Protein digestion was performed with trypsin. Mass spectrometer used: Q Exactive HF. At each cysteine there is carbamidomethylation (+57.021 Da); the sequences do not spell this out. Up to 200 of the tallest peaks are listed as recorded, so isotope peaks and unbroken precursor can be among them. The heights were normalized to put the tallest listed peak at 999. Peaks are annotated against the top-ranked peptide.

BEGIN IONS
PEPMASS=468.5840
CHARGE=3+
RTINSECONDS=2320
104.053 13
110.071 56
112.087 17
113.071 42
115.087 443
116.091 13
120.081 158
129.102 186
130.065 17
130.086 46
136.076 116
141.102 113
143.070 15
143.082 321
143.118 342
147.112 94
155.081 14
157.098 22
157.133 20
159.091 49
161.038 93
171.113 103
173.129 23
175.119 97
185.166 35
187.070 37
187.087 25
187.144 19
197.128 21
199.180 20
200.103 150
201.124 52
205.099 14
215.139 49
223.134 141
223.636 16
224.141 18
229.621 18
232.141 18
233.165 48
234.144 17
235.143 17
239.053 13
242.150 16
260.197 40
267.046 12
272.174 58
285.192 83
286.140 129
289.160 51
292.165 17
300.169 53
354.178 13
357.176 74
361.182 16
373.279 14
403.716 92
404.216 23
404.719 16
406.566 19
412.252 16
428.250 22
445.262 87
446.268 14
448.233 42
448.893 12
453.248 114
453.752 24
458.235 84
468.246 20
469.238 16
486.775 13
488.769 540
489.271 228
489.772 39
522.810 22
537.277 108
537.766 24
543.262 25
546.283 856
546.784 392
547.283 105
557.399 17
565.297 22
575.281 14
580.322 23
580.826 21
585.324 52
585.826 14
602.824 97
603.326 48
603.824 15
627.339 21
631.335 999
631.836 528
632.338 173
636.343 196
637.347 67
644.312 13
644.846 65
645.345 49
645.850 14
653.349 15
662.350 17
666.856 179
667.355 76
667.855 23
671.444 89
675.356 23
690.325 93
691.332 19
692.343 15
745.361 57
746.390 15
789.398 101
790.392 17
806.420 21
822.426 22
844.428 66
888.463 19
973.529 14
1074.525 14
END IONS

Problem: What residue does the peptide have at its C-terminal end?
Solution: Arginine, i.e. R.

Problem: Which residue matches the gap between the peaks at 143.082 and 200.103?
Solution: A gap of 57.021 fits glycine (G), residue mass 57.021.

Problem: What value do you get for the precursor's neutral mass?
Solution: A neutral mass of 1402.730 Da follows from (m/z − 1.00728) × 3.

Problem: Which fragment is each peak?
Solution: 175.119 = y(1), 232.141 = y(2), 289.160 = y(3), 445.262 = y(4), 223.134 = y(4)^2, 354.178 = y(6)^2, 806.420 = y(7), 403.716 = y(7)^2, 453.248 = y(8)^2, 488.769 = y(9)^2, 546.283 = y(10)^2, 602.824 = y(11)^2, 631.335 = y(12)^2, 666.856 = y(13)^2, 143.082 = b(2), 200.103 = b(3), 543.262 = y(5)-NH3, 690.325 = y(6)-NH3, 789.398 = y(7)-NH3, 888.463 = y(8)-NH3, 1074.525 = y(10)-NH3, 537.277 = y(10)-H2O^2, 537.766 = y(10)-NH3^2, 115.087 = a(2), 187.070 = internal DA, 242.150 = internal AGI, 286.140 = internal GID, 357.176 = internal AGID, 112.087 = imm. R-NH3, 120.081 = imm. F, 116.091 = a(2)+i, 223.636 = y(4)^2+i, 404.216 = y(7)^2+i, 404.719 = y(7)^2+2i, 446.268 = y(4)+i, 453.752 = y(8)^2+i, 489.271 = y(9)^2+i, 489.772 = y(9)^2+2i, 546.784 = y(10)^2+i, 547.283 = y(10)^2+2i, 603.326 = y(11)^2+i, 603.824 = y(11)^2+2i, 631.836 = y(12)^2+i, 632.338 = y(12)^2+2i, 667.355 = y(13)^2+i, 667.855 = y(13)^2+2i, 691.332 = y(6)-NH3+i

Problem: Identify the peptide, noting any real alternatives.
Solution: AAGIDAVVFDRGGR (confidence 99%)
Probable second peptide in the scan: VAVYKVTWPEGR, 3+, precursor 468.93. Ions: 171.113 = b(2), 361.182 = y(3), 458.235 = y(4), 644.312 = y(5), 745.361 = y(6), 844.428 = y(7)